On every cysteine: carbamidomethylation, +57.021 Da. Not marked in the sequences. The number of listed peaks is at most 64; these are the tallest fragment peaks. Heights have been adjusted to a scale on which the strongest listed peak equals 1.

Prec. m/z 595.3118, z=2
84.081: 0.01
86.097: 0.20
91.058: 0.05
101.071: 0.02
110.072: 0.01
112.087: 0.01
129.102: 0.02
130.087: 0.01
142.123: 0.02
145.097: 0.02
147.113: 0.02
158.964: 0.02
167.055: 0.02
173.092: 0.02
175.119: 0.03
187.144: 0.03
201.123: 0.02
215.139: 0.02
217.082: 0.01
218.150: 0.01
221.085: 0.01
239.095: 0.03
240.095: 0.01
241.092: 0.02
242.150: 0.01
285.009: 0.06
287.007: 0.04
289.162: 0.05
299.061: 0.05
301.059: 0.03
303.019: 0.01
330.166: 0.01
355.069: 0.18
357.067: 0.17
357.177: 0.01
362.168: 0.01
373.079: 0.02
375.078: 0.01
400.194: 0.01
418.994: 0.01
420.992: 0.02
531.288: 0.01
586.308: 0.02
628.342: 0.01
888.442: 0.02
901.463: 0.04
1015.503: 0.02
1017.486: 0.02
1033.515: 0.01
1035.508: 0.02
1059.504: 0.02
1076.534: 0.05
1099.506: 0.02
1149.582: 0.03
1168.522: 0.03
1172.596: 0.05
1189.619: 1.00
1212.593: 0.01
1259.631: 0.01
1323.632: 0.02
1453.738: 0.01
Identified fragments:
175.119 y1
289.162 y2
531.288 y4
628.342 y5
1076.534 y9
362.168 b3
901.463 b8
1015.503 b9
400.194 y3-H2O
1059.504 y9-NH3
586.308 precursor-H2O 2+
1189.619 precursor
86.097 L/I immonium
112.087 R-NH3 immonium
Sequence: LPESIPIENR and a sodium ion in place of a proton (+21.982 Da), position not fixed by the fragments
Match confidence: fair
Precursor neutral mass: 1188.609 Da

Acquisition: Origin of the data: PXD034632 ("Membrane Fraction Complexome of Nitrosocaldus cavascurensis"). The sample originates from Candidatus Nitrosocaldus cavascurensis. Digestion: trypsin. Acquisition instrument: Q Exactive HF. Multiply charged fragments may be listed at their singly charged m/z, since the data were charge-deconvoluted.